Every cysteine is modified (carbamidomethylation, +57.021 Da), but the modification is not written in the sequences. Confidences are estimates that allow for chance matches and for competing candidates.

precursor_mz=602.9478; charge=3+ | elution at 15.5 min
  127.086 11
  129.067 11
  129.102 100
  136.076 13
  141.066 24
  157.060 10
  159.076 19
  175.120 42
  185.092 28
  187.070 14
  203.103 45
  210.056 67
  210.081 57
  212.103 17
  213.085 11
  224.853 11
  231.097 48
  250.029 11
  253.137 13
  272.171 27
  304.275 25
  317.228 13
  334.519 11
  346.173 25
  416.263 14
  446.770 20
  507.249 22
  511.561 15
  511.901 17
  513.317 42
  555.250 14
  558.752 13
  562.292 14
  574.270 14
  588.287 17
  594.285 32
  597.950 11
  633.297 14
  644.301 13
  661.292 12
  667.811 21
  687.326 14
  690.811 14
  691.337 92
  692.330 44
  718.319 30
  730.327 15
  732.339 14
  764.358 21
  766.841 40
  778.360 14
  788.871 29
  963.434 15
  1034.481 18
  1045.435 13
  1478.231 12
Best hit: TELEGDKANASPSASSSR
Reliability: fairly high
Runners-up: none found
Elemental formula: C71H119N23O32
Monoisotopic mass: 1805.8391 Da
Taxon: Toxoplasma gondii
Precursor neutral mass: 1805.822 Da
Residues whose order the peaks leave open: T1-E2, G5-K7, N9-A10, A14-S17
Peak identities:
- y1, 175.12
- a2, 203.10
- b2-H2O, 213.09
- b2, 231.10
- y7^2, 346.17
- y5, 507.25
- b11^2, 558.75
- y6, 594.29
- y14^2, 667.81
- y7, 691.34
- y15^2, 732.34
- b16-H2O^2, 764.36
- y8, 778.36
- y16^2, 788.87
- y10, 963.43
- y11, 1034.48

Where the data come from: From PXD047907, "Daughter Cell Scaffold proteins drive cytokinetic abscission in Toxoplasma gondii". Sample from Toxoplasma gondii GT1. Recorded for this sample: material: tachyzoites. Digestion protease: trypsin. MS used: Q Exactive.